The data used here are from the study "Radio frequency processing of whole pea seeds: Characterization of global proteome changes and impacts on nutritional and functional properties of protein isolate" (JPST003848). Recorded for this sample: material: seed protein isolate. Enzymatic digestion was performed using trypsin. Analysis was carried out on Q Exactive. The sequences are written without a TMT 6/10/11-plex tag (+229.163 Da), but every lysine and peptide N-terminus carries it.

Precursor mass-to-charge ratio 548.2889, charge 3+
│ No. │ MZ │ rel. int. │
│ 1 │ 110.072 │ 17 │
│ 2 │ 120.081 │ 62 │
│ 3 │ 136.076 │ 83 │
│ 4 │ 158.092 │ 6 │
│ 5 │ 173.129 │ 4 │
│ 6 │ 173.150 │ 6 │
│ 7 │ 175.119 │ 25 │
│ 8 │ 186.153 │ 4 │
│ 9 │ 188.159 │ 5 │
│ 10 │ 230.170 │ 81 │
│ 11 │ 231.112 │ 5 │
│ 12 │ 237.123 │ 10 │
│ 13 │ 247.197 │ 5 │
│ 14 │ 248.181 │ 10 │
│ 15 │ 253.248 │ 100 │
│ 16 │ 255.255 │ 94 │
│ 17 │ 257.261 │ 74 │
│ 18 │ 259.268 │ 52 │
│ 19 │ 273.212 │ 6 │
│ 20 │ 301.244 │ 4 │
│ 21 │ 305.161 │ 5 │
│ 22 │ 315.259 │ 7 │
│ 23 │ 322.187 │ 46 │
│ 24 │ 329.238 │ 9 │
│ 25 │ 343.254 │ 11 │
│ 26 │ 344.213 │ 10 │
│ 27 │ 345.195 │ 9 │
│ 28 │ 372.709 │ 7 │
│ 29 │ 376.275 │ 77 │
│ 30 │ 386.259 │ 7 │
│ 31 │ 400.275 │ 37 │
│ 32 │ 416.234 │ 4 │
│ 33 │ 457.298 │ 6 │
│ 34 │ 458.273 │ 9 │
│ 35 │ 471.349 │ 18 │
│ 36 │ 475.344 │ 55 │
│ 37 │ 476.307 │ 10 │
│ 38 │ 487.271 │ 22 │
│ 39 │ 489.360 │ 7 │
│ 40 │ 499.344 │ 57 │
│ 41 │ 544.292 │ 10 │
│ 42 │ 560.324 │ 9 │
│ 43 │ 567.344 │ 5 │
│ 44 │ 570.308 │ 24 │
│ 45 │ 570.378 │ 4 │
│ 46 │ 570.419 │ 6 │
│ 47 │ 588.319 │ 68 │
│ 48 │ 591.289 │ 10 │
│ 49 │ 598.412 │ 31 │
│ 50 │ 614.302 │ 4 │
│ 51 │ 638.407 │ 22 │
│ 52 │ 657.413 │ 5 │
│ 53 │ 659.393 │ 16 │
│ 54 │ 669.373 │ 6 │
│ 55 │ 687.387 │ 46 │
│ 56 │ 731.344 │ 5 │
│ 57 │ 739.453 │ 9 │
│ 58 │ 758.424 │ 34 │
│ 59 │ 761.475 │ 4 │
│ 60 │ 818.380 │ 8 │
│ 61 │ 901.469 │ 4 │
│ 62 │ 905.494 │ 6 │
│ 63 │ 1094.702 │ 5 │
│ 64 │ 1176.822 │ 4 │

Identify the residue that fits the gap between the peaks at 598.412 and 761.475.
The gap comes to 163.063. The residue that fits is tyrosine (Y), residue mass 163.063.

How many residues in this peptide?
Residue count: 13.

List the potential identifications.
{"IGVVYSGM(+15.99)GPDFR": "99%"}

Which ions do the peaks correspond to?
175.12 y1; 322.19 y2; 591.29 y5; 343.25 b1; 400.28 b2; 499.34 b3; 598.41 b4; 761.48 b5; 158.09 y1-NH3; 305.16 y2-NH3; 731.34 y7-CH4SO; 818.38 y8-CH4SO; 315.26 a1; 471.35 a3; 570.42 a4; 120.08 immonium F; 136.08 immonium Y; 230.17 tag ion